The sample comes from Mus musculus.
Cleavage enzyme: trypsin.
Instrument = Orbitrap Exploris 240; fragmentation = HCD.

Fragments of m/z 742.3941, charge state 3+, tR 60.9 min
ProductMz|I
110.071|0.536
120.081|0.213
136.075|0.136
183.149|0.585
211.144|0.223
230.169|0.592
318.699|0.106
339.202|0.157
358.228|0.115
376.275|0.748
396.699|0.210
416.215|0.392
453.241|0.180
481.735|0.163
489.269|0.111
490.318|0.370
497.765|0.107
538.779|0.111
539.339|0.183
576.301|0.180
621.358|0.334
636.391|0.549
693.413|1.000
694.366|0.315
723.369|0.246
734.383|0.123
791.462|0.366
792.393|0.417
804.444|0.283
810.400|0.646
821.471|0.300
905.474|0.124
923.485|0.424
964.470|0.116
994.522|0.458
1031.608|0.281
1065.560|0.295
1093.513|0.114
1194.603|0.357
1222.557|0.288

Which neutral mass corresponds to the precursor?
2224.160 Da, which is the difference m/z − 1.00728 multiplied by 3.

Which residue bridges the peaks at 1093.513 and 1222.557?
They sit 129.044 apart, and that matches glutamate (E) (residue mass 129.043).

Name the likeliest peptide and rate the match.
FRSETITEEELVGLMNK[TMT6plex]
Certainty: very strong

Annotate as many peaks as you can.
imm(F) at 120.081, intact tag at 230.169, y1 at 376.275, y2 at 490.318, y3 at 621.358, b6 at 734.383, y5 at 791.462, b8 at 964.470, b9 at 1093.513, b10 at 1222.557

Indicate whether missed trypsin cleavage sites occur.
The count is 1, after R2.